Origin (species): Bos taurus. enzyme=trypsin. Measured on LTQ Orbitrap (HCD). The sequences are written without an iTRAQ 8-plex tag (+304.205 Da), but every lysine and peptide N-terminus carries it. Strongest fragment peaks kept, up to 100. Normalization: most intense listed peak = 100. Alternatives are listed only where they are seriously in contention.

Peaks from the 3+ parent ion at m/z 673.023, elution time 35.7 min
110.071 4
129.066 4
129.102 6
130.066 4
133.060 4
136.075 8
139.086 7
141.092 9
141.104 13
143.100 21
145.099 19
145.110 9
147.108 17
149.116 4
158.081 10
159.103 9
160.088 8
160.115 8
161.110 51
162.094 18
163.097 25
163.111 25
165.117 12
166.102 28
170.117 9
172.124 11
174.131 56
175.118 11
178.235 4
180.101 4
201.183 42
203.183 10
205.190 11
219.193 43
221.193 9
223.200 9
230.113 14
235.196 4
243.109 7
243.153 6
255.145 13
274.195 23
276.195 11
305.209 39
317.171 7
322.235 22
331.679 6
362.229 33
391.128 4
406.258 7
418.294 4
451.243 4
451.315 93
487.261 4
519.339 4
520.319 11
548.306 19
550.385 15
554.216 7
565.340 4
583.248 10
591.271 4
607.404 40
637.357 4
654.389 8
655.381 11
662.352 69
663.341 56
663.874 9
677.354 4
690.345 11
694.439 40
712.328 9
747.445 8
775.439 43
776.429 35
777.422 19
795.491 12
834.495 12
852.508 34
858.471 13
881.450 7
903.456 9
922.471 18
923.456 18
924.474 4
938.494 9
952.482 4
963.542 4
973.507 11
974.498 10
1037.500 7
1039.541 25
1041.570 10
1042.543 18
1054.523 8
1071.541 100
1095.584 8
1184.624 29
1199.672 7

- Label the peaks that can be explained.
  intact tag = 305.209 | b1 = 362.229 | M[+15.9949]N[+0.9840]Q internal = 391.128 | y1 = 451.315 | a2 = 520.319 | b2 = 548.306 | y2 = 550.385 | y3 = 607.404 | b3 = 662.352 | y4 = 694.439 | a4 = 747.445 | b4 = 775.439 | y5 = 795.491 | y6-H2O = 834.495 | y6 = 852.508 | b5-CH4SO = 858.471 | b5 = 922.471 | y7-NH3 = 963.542 | b6 = 1037.500 | y8 = 1095.584

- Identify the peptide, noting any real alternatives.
  GWNLM[+15.9949]N[+0.9840]QGTSGVK (highly likely, 95%)

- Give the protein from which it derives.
  Vitamin K-dependent protein S (PROS1, P07224), residues 452 to 464.

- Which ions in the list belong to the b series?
  b1, b2, b3, b4, b5 and b6.

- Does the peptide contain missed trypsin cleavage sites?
  No site was missed.

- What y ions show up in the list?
  y1, y2, y3, y4, y5, y6 and y8.